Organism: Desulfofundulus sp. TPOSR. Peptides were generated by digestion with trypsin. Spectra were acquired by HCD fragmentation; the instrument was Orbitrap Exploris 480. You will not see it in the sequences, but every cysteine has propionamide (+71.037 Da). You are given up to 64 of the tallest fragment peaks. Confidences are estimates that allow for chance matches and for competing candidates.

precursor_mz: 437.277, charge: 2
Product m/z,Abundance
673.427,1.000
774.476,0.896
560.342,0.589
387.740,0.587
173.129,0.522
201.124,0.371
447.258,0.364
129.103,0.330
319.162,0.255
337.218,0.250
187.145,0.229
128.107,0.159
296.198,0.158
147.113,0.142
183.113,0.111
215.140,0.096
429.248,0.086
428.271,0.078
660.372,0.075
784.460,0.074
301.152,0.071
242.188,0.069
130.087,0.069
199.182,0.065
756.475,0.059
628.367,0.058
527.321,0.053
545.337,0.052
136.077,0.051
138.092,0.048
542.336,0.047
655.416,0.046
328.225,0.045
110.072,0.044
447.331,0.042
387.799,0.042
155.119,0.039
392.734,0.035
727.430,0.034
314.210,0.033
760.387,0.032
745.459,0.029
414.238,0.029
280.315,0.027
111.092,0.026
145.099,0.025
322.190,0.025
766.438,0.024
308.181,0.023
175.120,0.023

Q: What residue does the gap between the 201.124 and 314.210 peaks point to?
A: A gap of 113.086 fits leucine or isoleucine (L/I), residue mass 113.084.

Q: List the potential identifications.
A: VTLIKGDK - very strong, 99%

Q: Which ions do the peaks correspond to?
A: y6 at 673.427, y7 at 774.476, y5 at 560.342, y7++ at 387.740, a2 at 173.129, b2 at 201.124, y4 at 447.258, y1-H2O at 129.103, y3 at 319.162, y6++ at 337.218, int. TL-CO at 187.145, b3-H2O at 296.198, y1 at 147.113, b2-H2O at 183.113, int. TL at 215.140, y4-H2O at 429.248, precursor-H2O++ at 428.271, y3-H2O at 301.152, int. IK at 242.188, y1-NH3 at 130.087, y5-H2O at 542.336, y6-H2O at 655.416, int. TLI at 328.225, b3 at 314.210, int. IKGD at 414.238